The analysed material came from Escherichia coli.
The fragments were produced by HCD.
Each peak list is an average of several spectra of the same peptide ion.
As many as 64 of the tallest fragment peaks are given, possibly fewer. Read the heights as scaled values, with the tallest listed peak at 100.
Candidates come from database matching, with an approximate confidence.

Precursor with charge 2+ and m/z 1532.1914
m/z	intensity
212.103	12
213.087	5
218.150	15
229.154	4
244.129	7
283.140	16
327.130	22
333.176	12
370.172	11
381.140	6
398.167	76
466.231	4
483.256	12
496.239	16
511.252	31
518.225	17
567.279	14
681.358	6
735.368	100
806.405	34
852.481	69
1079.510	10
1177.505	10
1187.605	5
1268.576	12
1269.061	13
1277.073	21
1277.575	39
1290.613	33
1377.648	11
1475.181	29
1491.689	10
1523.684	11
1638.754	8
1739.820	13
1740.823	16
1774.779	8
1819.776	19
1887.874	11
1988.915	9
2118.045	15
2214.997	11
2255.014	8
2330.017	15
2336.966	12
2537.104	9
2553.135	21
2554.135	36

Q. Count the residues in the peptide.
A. Residue count: 28.

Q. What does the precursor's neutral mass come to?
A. Multiplying (m/z − 1.00728) by 2 gives a neutral mass of 3062.368 Da.

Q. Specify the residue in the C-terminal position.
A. That is lysine (K).

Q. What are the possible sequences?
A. DPNAIPSDEHTFTFNSPNSWAPAAYDAK
ID confidence: near certain, 99%
Close rivals: none

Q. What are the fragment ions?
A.
218.150,y2 +AK
333.176,y3 +D
496.239,y4 +Y
567.279,y5 +A
735.368,y7 +PA
806.405,y8 +A
1079.510,y10 +SW
1290.613,y12 +PN
1377.648,y13 +S
1491.689,y14 +N
1638.754,y15 +F
1739.820,y16 +T
2553.135,y23
1277.073,y23++
213.087,b2 +DP
327.130,b3 +N
398.167,b4 +A
511.252,b5 +I
1177.505,b11
381.140,b4-NH3
370.172,a4
483.256,a5
1523.684,p-NH3++
212.103,int PN
283.140,int PNA
518.225,int PAAYD
1277.575,y23++ iso1
1740.823,y16 iso1
2554.135,y23 iso1